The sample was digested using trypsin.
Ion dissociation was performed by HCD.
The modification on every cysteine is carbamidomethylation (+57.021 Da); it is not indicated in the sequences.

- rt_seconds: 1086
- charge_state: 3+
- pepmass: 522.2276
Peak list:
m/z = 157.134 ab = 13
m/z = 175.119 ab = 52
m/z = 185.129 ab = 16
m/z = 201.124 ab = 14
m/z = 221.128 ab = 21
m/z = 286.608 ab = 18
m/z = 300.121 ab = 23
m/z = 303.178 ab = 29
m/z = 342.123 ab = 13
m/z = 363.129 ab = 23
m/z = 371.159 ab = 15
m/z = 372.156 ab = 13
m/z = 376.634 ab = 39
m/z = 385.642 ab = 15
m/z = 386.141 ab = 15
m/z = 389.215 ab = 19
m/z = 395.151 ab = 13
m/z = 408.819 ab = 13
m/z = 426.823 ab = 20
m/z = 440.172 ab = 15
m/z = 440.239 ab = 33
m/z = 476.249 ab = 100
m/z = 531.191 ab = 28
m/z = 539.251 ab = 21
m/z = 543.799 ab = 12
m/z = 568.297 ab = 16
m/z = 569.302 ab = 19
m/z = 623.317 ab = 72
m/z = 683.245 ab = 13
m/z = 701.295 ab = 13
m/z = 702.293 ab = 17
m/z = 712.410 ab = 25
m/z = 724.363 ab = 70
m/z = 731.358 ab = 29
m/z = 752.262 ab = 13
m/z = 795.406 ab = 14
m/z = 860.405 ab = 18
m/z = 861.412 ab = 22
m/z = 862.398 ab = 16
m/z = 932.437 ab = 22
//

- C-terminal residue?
  R, that is, arginine.

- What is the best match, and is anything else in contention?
  CPHCQSATFSVDR
Conf.: firm, 99%

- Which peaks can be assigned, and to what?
    476.249 y4
  623.317 y5
  724.363 y6
  175.119 y1
  376.634 b6-H2O++
  389.215 y3
  385.642 b6++
  795.406 y7
  683.245 b5
  395.151 b3
  752.262 b6-H2O
  342.123 b5++

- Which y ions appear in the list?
  y1, y3, y4, y5, y6 and y7.